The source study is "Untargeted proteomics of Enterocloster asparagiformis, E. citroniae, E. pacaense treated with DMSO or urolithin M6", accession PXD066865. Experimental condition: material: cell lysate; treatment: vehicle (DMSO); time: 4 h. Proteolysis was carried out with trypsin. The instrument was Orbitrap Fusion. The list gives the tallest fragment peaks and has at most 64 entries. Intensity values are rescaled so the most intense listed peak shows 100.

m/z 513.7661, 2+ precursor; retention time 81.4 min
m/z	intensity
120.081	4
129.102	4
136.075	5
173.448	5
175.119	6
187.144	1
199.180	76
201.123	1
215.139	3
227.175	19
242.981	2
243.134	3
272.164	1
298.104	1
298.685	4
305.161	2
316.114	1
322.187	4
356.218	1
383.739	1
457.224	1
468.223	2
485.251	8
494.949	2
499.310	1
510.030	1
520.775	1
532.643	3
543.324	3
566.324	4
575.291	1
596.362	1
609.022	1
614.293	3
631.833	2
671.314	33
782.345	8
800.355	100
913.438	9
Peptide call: LIEGEYFR (prob. 0.99)
Molecular formula: C48H71N11O14; Calculated monoisotopic mass: 1025.5182 Da; Precursor mass error: -0.5 ppm; Matched intensity: 87%; Residues whose order the peaks leave open: none
Assigned peaks: 800.355 y6; 199.180 a2; 671.314 y5; 227.175 b2; 913.438 y7; 485.251 y3; 782.345 y6-H2O; 175.119 y1; 136.075 imm(Y); 322.187 y2; 120.081 imm(F); 215.139 internal IE-CO; 614.293 y4; 243.134 internal IE; 305.161 y2-NH3; 468.223 y3-NH3; 298.104 internal EGE-H2O; 457.224 y7²⁺; 316.114 internal EGE; 356.218 b3